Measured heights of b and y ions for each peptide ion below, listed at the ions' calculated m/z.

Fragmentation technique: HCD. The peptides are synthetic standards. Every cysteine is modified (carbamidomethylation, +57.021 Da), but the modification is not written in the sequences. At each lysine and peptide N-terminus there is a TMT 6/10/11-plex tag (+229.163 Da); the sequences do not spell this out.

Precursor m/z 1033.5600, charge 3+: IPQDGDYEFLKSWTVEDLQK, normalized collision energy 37
	1378.713:11 (y19++)
	1334.715:9 (y9)
	1266.157:4 (y17++)
	1247.683:5 (y8)
	1241.631:3 (b17++)
	1208.644:6 (y16++)
	1122.620:8 (y14++)
	1061.604:11 (y7)
	976.567:8 (y12++)
	960.556:8 (y6)
	926.498:7 (b12++)
	903.032:4 (y11++)
	882.982:7 (b11++)
	861.488:13 (y5)
	855.441:8 (b6)
	846.490:4 (y10++)
	732.445:12 (y4)
	683.393:21 (b4)
	617.418:34 (y3)
	568.366:4 (b3)
	504.334:16 (y2)
	376.276:31 (y1)
	343.254:100 (b1)

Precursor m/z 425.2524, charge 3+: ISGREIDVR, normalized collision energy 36
	772.451:2 (b5)
	631.341:4 (y5)
	550.319:2 (b8++)
	502.298:3 (y4)
	500.785:65 (b7++)
	487.308:5 (b3)
	466.251:1 (y8++)
	443.271:4 (b6++)
	430.286:5 (b2)
	389.214:6 (y3)
	386.729:10 (b5++)
	343.254:6 (b1)
	322.208:9 (b4++)
	274.187:100 (y2)
	175.119:23 (y1)

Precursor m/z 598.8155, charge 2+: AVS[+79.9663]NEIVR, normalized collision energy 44
	810.360:2 (b5)
	630.357:5 (y5)
	516.314:4 (y4)
	400.276:15 (b2)
	387.271:20 (y3)
	301.207:31 (b1)
	274.187:11 (y2)
	175.119:100 (y1)

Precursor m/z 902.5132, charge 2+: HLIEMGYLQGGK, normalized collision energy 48
	910.502:3 (b6)
	853.480:2 (b5)
	731.461:3 (y5)
	722.440:14 (b4)
	618.377:5 (y4)
	593.397:16 (b3)
	490.319:15 (y3)
	480.313:45 (b2)
	433.297:7 (y2)
	376.276:9 (y1)
	367.229:100 (b1)

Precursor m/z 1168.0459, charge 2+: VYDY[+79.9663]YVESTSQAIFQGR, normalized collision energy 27
	1828.824:17 (b13)
	1728.763:39 (y14)
	1485.733:10 (y13)
	1322.670:11 (y12)
	1241.533:29 (b7)
	1223.601:27 (y11)
	1112.490:28 (b6)
	1094.559:43 (y10)
	1013.422:19 (b5)
	1007.527:22 (y9)
	906.479:10 (y8)
	850.359:12 (b4)
	819.447:10 (y7)
	691.389:18 (y6)
	620.352:23 (y5)
	607.329:100 (b3)
	507.267:66 (y4)
	492.302:34 (b2)
	360.199:21 (y3)
	329.239:85 (b1)
	232.140:28 (y2)
	175.119:21 (y1)

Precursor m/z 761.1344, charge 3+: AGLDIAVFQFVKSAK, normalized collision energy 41
	1144.656:8 (b9)
	1137.740:9 (y6)
	1016.598:9 (b8)
	991.098:4 (y14++)
	990.671:7 (y5)
	891.603:14 (y4)
	869.529:35 (b7)
	848.532:6 (y11++)
	791.990:5 (y10++)
	770.461:59 (b6)
	706.937:9 (y8++)
	699.424:33 (b5)
	633.403:6 (y7++)
	586.340:100 (b4)
	569.373:14 (y6++)
	534.345:32 (y3)
	495.839:5 (y5++)
	471.313:11 (b3)
	447.313:18 (y2)
	446.305:8 (y4++)
	376.276:44 (y1)
	358.229:12 (b2)
	301.207:16 (b1)
	120.081:21 (F immonium)

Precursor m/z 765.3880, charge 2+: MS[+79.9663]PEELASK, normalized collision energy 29
	1169.565:3 (y8)
	1067.468:4 (b7)
	1002.567:100 (y7)
	996.431:4 (b6)
	883.347:8 (b5)
	776.472:16 (y5)
	754.304:7 (b4)
	647.429:22 (y4)
	534.345:21 (y3)
	528.209:41 (b2)
	463.308:21 (y2)
	376.276:35 (y1)
	361.211:23 (b1)

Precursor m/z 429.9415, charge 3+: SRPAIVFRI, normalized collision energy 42
	853.546:5 (b6)
	815.514:23 (y7)
	754.477:12 (b5)
	718.461:14 (y6)
	647.424:20 (y5)
	641.393:5 (b4)
	570.356:5 (b3)
	534.340:100 (y4)
	500.811:23 (b7++)
	435.271:25 (y3)
	427.276:61 (b6++)
	377.742:55 (b5++)
	321.200:32 (b4++)
	317.202:25 (b1)
	288.203:5 (y2)
	285.682:2 (b3++)
	237.155:41 (b2++)
	132.102:5 (y1)

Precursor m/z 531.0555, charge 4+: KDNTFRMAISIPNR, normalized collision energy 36
	901.492:21 (y8)
	868.500:18 (b11++)
	811.958:42 (b10++)
	770.452:19 (y7)
	767.893:12 (y13++)
	710.380:72 (y12++)
	699.415:21 (y6)
	676.381:7 (b7++)
	653.358:12 (y11++)
	649.701:42 (b13+++)
	586.331:77 (y5)
	541.641:81 (b10+++)
	532.811:12 (b5++)
	512.630:14 (b9+++)
	499.299:21 (y4)
	474.936:18 (b8+++)
	459.276:35 (b4++)
	408.753:18 (b3++)
	407.577:32 (b6+++)
	351.731:100 (b2++)
	294.218:12 (b1++)
	193.611:7 (y3++)
	175.119:74 (y1)

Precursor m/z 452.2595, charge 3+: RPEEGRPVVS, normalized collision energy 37
	969.500:100 (y9)
	872.447:23 (y8)
	798.431:15 (b5)
	743.405:62 (y7)
	614.362:100 (y6)
	612.367:8 (b3)
	575.830:31 (b8++)
	526.296:23 (b7++)
	485.254:15 (y9++)
	477.770:38 (b6++)
	401.239:15 (y4)
	399.719:31 (b5++)
	386.271:23 (b1)
	371.208:54 (b4++)
	306.687:54 (b3++)
	205.118:46 (y2)
	193.639:62 (b1++)
	106.050:69 (y1)

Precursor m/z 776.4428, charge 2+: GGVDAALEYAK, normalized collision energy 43
	1109.604:3 (y8)
	1105.573:5 (b9)
	994.577:8 (y7)
	942.509:25 (b8)
	923.540:5 (y6)
	852.503:8 (y5)
	813.467:20 (b7)
	739.419:11 (y4)
	700.383:52 (b6)
	629.346:42 (b5)
	610.376:22 (y3)
	558.308:100 (b4)
	447.313:21 (y2)
	443.282:15 (b3)
	376.276:32 (y1)
	344.213:26 (b2)
	287.192:11 (b1)

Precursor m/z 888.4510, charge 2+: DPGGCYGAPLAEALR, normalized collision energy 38
	1431.705:37 (y14)
	1417.662:1 (b12)
	1334.652:3 (y13)
	1277.631:2 (y12)
	1220.609:2 (y11)
	1217.582:2 (b10)
	1060.579:4 (y10)
	1007.445:15 (b8)
	936.408:7 (b7)
	897.515:8 (y9)
	840.494:3 (y8)
	769.457:13 (y7)
	716.323:8 (b5)
	559.320:3 (y5)
	556.293:4 (b4)
	499.271:4 (b3)
	488.283:3 (y4)
	442.250:2 (b2)
	359.240:19 (y3)
	345.197:100 (b1)
	288.203:3 (y2)
	175.119:41 (y1)

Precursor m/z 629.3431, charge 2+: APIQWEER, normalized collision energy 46
	957.479:22 (y7)
	954.525:1 (b6)
	860.426:6 (y6)
	825.482:3 (b5)
	747.342:9 (y5)
	639.403:42 (b4)
	619.283:13 (y4)
	511.344:52 (b3)
	433.204:8 (y3)
	398.260:28 (b2)
	304.162:66 (y2)
	301.207:100 (b1)
	175.119:100 (y1)